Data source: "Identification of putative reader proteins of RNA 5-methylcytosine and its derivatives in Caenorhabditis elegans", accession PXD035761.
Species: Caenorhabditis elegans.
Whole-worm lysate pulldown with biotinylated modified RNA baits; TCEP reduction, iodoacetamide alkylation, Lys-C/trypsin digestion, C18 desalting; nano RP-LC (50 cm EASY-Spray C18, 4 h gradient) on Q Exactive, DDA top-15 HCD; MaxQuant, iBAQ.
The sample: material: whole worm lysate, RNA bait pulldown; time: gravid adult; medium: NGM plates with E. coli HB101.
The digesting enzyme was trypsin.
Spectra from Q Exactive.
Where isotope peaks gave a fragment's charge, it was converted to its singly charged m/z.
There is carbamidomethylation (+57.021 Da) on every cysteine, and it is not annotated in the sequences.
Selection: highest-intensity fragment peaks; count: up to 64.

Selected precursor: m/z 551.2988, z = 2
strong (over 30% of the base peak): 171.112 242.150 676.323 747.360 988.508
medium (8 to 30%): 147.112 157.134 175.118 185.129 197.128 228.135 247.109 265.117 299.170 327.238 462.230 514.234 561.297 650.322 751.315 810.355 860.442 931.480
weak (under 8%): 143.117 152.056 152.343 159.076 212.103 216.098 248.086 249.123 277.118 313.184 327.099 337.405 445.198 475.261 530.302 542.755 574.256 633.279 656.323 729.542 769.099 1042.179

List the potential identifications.
IGALADVNNSK (0.99)

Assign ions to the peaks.
147.11 is y1+, 462.23 is y4+, 561.30 is y5+, 676.32 is y6+, 747.36 is y7+, 860.44 is y8+, 931.48 is y9+, 988.51 is y10+, 171.11 is b2+, 242.15 is b3+, 445.20 is y4-NH3+, 143.12 is a2+, 157.13 is int(AL-CO), 185.13 is int(AL), 313.18 is int(GALA)

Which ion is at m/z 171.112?
The identity of the m/z 171.112 peak is b2+: the first 2 residues (IG), charge 1+.